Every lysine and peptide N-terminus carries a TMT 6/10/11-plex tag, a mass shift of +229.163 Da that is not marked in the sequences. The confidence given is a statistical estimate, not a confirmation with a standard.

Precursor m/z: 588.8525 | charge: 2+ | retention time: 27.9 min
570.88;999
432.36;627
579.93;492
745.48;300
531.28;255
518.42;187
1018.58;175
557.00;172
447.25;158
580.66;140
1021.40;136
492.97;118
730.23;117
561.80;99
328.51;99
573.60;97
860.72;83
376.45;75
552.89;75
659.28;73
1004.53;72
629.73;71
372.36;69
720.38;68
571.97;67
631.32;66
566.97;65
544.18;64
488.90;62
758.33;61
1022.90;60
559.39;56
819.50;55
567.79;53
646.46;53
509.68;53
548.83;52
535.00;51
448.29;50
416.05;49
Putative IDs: {"SDVQAAK": 0.99}
Mods: only the fixed ones
Calculated monoisotopic mass: 1175.6916 Da
Neutral mass: 1175.690 Da
Explained peaks: 376.45 y1, 432.36 b2, 447.25 y2, 448.29 y2 13C, 518.42 y3, 531.28 b3, 579.93 precursor-H2O²⁺, 580.66 precursor-NH3²⁺, 631.32 a4, 646.46 y4, 659.28 b4, 730.23 b5, 745.48 y5, 860.72 y6

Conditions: The proteins had been digested by trypsin. Run on Orbitrap Fusion Lumos, fragmented with CID. Expect fragment mass errors of up to 0.5 m/z.